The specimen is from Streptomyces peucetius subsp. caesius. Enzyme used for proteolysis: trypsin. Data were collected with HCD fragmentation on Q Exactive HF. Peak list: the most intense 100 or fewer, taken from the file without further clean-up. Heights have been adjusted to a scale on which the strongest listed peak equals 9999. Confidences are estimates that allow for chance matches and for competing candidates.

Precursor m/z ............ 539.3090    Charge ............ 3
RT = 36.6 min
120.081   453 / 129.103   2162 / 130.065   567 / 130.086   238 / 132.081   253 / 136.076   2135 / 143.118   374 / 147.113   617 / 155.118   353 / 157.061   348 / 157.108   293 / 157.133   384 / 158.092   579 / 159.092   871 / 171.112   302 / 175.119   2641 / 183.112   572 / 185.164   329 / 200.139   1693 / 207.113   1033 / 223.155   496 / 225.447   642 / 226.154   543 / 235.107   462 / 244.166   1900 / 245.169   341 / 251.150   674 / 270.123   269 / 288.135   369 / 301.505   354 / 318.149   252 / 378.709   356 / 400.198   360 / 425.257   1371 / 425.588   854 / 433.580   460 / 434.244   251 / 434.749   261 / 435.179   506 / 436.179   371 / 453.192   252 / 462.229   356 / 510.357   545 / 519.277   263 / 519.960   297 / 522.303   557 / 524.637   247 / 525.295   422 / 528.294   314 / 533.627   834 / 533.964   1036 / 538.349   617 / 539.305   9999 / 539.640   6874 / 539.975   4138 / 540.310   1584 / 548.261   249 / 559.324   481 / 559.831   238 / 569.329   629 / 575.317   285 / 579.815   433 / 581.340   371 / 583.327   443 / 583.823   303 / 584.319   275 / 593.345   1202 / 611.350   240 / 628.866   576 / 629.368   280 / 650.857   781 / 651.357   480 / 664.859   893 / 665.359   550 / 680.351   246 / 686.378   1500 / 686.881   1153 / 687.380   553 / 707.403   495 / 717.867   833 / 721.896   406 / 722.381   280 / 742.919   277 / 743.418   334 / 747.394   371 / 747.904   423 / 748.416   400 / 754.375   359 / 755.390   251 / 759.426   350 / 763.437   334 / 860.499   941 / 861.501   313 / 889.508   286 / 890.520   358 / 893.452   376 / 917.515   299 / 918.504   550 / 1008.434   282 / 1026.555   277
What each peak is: y1+ +R = 175.119; y4+ +AYL = 522.303; y5+ +A = 593.345; y7+ +GL = 763.437; y8+ +P = 860.499; y10++ +TR = 559.324; y11+++ +R = 425.257; b6++ = 378.709; b11++ = 583.327; b12++ +Y = 664.859; y1-H2O+ = 157.108; y1-NH3+ = 158.092; y3-NH3+ = 434.244; y11-NH3++ = 628.866; y12-NH3++ = 686.378; y13-NH3++ = 742.919; b8-NH3+ = 893.452; a2+ = 200.139; precursor-NH3+++ = 533.627; precursor+++ = 539.305; immonium Y = 136.076; y11+++ iso1 = 425.588; precursor-NH3+++ iso1 = 533.964; precursor+++ iso1 = 539.640; precursor+++ iso2 = 539.975; precursor+++ iso3 = 540.310; y10++ iso1 = 559.831; y11-NH3++ iso1 = 629.368; b12++ iso1 = 665.359; y12-NH3++ iso1 = 686.881; y12-NH3++ iso2 = 687.380; y13-NH3++ iso1 = 743.418; y8+ iso1 = 861.501
Possible peptides:
* NIDRTRPGLAAYLR | 99%
Modifications: none
Chemical formula: C70H118N24O20
Matched intensity: 60%
Bonds covered: 9 of 13
Observed mass: 1614.905 Da
Order not shown by the fragments: N1-D3, T5-R6, G8-L9